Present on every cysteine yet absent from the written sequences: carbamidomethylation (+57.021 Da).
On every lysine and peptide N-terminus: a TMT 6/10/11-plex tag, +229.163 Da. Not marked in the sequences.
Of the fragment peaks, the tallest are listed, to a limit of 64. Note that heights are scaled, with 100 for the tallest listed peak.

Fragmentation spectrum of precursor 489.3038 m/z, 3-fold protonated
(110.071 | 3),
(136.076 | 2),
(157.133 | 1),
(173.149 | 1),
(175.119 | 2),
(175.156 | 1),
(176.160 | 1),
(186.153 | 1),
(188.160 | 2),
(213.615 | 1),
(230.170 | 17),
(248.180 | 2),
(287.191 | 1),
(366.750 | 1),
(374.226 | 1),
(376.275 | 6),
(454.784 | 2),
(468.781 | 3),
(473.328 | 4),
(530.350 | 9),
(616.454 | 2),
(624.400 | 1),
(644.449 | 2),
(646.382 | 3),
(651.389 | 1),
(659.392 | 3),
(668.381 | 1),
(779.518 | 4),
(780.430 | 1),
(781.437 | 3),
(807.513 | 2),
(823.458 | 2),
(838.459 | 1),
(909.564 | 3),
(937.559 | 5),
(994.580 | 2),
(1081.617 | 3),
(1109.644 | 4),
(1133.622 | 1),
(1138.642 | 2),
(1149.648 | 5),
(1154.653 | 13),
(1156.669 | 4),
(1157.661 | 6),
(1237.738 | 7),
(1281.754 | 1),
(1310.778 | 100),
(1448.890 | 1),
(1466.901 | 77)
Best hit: GKYEGPK
Conf.: 90%
Modifications: only the fixed ones
Formula: C59[13C]12H115N12[15N]3O17
Theoretical neutral mass: 1464.8909 Da
Intensity explained: 17%
Bond coverage: 6 of 6
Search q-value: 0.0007
Source protein: 5'-nucleotidase domain-containing protein 1 (NT5DC1, Q5TFE4)
Protein's organism: Homo sapiens
Peak identities: imm Y 136.076 | intact tag 230.170 | b1 287.191 | y1 376.275 | b4++ 468.781 | y2 473.328 | y3 530.350 | a2 616.454 | b2 644.449 | y4 659.392 | a3 779.518 | b3 807.513

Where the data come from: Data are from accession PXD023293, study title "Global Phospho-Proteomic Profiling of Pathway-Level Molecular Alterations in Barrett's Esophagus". The sample is from Homo sapiens. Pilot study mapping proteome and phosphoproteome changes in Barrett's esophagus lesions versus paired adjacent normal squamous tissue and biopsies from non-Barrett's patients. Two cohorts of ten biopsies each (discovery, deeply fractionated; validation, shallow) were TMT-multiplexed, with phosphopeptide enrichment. Experimental condition: material: esophageal biopsy; multiplexed: Barrett's esophagus, paired adjacent normal and non-Barrett's control biopsies. Protein cleavage by trypsin. Measured on Q Exactive HF-X. Fragment m/z values are singly charged equivalents where a charge could be assigned, and as recorded otherwise.